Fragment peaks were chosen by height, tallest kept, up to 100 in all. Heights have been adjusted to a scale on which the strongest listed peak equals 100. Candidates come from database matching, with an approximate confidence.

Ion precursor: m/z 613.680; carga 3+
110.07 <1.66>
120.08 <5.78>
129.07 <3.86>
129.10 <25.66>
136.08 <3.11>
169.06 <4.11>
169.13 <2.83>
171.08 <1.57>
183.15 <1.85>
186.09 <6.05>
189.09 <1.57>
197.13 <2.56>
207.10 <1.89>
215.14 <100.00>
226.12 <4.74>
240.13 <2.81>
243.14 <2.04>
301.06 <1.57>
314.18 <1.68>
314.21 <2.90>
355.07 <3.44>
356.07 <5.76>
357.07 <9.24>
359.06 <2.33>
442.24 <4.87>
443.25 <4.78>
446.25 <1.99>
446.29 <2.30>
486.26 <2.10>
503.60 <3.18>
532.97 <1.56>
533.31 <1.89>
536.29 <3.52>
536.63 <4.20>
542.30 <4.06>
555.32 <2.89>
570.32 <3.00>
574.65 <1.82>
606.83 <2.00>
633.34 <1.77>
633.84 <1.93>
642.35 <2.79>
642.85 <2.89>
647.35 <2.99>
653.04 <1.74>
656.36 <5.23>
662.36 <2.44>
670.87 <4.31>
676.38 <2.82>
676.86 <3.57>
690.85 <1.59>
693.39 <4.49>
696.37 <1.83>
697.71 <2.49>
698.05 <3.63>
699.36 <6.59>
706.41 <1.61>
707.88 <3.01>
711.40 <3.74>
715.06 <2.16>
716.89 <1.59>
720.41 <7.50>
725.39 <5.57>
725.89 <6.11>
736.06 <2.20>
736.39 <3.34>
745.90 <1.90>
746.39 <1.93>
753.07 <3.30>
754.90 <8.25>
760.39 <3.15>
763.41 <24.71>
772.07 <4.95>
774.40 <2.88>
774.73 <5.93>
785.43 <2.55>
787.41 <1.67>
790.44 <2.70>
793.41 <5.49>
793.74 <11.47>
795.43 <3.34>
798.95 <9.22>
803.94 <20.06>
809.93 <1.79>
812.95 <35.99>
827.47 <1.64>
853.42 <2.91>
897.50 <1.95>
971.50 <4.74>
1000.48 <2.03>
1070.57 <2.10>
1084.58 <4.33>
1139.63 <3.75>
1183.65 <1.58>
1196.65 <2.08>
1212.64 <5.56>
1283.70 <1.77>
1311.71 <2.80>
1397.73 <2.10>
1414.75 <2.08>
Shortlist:
1. GQKQIWRIEGSNKVPV (confident)
Molecular formula: C82H135N25O23; Backbone bonds with an ion: 11 of 15; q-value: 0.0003; Neutral mass: 1838.018 Da
Ion assignments:
169.06 → b2-NH3
186.09 → b2
197.13 → y2-H2O
215.14 → y2
243.14 → int(NK)
314.18 → b3
314.21 → y3
442.24 → b4
555.32 → b5
570.32 → b9++
633.34 → b11-H2O++
633.84 → b11-H2O++ M+1
642.35 → b11++
642.85 → y11++
690.85 → b12-NH3++
699.36 → b12++
754.90 → b13-NH3++
763.41 → b13++
803.94 → b14-H2O++
812.95 → b14++
827.47 → y14++
897.50 → b7
1139.63 → b9
1196.65 → b10
1397.73 → b12

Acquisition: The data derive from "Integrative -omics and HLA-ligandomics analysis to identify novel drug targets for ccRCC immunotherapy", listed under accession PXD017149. This one is from Homo sapiens. Sample conditions: material: tumor tissue; clinical group: clear cell renal cell carcinoma; extract: HLA class II peptides (Tü39 and L243 immunoprecipitation). No protease was used to prepare these peptides. Precursors were fragmented using HCD; instrument: LTQ Orbitrap.